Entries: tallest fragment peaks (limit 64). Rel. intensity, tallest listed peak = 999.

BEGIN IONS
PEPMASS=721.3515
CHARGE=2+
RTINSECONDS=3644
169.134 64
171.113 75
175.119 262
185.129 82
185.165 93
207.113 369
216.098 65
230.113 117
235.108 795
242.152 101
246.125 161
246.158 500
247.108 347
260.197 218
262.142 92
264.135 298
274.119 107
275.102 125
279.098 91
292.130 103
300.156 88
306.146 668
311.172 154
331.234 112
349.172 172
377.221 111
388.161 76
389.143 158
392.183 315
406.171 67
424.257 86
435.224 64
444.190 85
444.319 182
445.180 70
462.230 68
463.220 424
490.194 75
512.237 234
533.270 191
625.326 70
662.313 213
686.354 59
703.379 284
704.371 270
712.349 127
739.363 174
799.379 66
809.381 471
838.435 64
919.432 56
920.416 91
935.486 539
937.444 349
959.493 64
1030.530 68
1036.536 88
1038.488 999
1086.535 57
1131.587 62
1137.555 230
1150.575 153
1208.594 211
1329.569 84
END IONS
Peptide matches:
- QYNTPVNIYSDK: confident
PTMs: none | Molecular formula: C64H96N16O22 | Theoretical neutral mass: 1440.6885 Da | Precursor error: -0.0 ppm | Share of listed intensity explained: 25% | Cleavages seen: 9 of 11 | Protein's organism: Bombyx mori
Fragment assignments: 262.142 is y2+ | 349.172 is y3+ | 512.237 is y4+ | 625.326 is y5+ | 739.363 is y6+ | 838.435 is y7+ | 935.486 is y8+ | 1036.536 is y9+ | 1150.575 is y10+ | 292.130 is b2+ | 406.171 is b3+ | 274.119 is b2-H2O+ | 275.102 is b2-NH3+ | 388.161 is b3-H2O+ | 389.143 is b3-NH3+ | 490.194 is b4-NH3+ | 799.379 is b7-H2O+ | 264.135 is a2+ | 712.349 is prec-H2O++ | 311.172 is PVN internal | 424.257 is PVNI internal

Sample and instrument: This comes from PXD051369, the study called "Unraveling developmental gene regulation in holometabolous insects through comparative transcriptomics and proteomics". Source organism: Bombyx mori. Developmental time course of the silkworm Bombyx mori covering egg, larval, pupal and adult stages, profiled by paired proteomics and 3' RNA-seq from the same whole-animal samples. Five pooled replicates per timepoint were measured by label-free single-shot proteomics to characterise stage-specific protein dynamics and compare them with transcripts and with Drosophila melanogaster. The sample: material: whole animal; time: pupa, day 3 post-pupation; stage: pupa. Digestion of the proteins employed trypsin. Note that the data were acquired on Orbitrap Exploris 480 with HCD fragmentation.